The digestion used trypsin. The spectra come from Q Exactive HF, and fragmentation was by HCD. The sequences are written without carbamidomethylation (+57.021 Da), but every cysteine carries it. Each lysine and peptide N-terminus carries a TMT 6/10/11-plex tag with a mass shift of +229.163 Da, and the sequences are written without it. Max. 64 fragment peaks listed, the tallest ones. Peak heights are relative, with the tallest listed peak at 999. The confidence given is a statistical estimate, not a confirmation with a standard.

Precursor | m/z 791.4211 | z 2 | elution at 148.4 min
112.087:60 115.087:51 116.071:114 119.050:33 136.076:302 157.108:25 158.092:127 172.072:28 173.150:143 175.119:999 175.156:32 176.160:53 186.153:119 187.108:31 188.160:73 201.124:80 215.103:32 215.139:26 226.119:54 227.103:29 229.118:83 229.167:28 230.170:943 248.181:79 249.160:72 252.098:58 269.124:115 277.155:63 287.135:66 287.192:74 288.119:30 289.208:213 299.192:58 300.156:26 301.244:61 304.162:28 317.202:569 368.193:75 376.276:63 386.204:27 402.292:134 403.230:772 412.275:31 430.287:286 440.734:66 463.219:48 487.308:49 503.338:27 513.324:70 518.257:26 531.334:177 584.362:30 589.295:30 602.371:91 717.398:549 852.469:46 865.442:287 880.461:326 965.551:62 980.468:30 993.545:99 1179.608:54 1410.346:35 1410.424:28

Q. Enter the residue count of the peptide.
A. Length: 12 residues.

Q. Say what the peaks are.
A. y1+ +R 175.119, y2+ +E 304.162, y3+ +V 403.230, y4+ +D 518.257, y5+ +A 589.295, y7+ +YI 865.442, y8+ +D 980.468, b1+ +S 317.202, b2+ +L 430.287, b3+ +T 531.334, b4+ +A 602.371, b5+ +D 717.398, b6+ +Y 880.461, b7+ +I 993.545, b9+ +AD 1179.608, y1-H2O+ 157.108, y1-NH3+ 158.092, y2-NH3+ 287.135, y3-NH3+ 386.204, b2-H2O+ 412.275, b3-H2O+ 513.324, b4-H2O+ 584.362, a1+ 289.208, a2+ 402.292, a3+ 503.338, a6+ 852.469, a7+ 965.551, internal DV-CO 187.108, internal VE-CO 201.124, internal DV 215.103, internal LT 215.139, internal VE 229.118, internal YI-CO 249.160, internal YI 277.155, internal TAD 288.119, internal IAD 300.156, internal ADYI 463.219, immonium R-NH3 112.087, immonium Y 136.076, whole tag 230.170

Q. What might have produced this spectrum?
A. SLTADYIADVER
ID confidence: very strong